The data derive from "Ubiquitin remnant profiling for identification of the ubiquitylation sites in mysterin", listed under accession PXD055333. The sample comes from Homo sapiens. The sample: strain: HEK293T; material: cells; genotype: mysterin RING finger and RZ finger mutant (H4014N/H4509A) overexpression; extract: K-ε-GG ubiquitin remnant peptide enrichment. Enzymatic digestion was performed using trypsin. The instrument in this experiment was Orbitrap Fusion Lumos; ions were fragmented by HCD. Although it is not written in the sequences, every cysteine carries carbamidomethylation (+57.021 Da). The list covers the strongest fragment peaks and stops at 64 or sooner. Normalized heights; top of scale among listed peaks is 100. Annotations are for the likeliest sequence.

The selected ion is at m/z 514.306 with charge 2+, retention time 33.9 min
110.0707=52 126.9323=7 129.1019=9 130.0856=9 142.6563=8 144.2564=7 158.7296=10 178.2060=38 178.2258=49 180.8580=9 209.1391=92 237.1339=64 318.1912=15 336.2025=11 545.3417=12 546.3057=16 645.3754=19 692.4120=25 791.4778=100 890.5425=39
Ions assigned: 545.3417 -> y4, 692.4120 -> y5, 791.4778 -> y6, 890.5425 -> y7, 237.1339 -> b2, 336.2025 -> b3, 129.1019 -> y1-H2O, 130.0856 -> y1-NH3, 318.1912 -> b3-H2O, 209.1391 -> a2, 546.3057 -> VFGK[+114.0429] internal, 110.0707 -> H immonium
First choice: HVVFGK[+114.0429]VK
Conf.: probable
Modifications: a diglycine remnant of ubiquitin on K6; Calculated monoisotopic mass: 1026.5974 Da; Intensity explained: 75%; Backbone bonds with an ion: 4 of 7; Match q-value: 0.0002; Protein match: Peptidyl-prolyl cis-trans isomerase A (PPIA, P62937); Location: 126-133; Taxon: Homo sapiens